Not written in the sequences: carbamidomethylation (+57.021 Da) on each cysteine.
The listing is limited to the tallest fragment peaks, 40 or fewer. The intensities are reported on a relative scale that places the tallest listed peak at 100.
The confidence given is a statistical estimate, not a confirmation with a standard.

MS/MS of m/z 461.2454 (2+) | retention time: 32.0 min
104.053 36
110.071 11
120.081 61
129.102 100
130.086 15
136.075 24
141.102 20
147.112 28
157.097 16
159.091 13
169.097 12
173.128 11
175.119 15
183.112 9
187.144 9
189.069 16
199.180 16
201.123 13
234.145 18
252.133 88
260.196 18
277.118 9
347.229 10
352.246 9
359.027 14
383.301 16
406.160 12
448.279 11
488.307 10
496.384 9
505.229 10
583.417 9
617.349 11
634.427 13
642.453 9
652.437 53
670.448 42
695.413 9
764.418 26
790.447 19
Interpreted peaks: imm(M) = 104.053; y_1-H2O = 129.102; y_1-NH3 = 130.086; y_1 = 147.112; imm(W) = 159.091; b_2 = 189.069; y_2 = 234.145; y_3 = 347.229; y_4 = 448.279; y_7 = 790.447
Call: MGVWTLSK
Posterior probability: 99%
Not ruled out: none found
Chemical formula: C42H68N10O11S; Precursor mass error: -3.0 ppm; Share of listed intensity explained: 31%; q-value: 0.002; Residues the ladder does not order: V3-W4

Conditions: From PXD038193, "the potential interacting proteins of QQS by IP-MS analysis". Species sampled: Arabidopsis thaliana. Sample details: material: anthers; time: flower stage 12-15; genotype: QQS overexpression (35S:QQS-Flag); extract: anti-FLAG immunoprecipitation. Digested with trypsin. The spectra come from LTQ, and fragmentation was by HCD.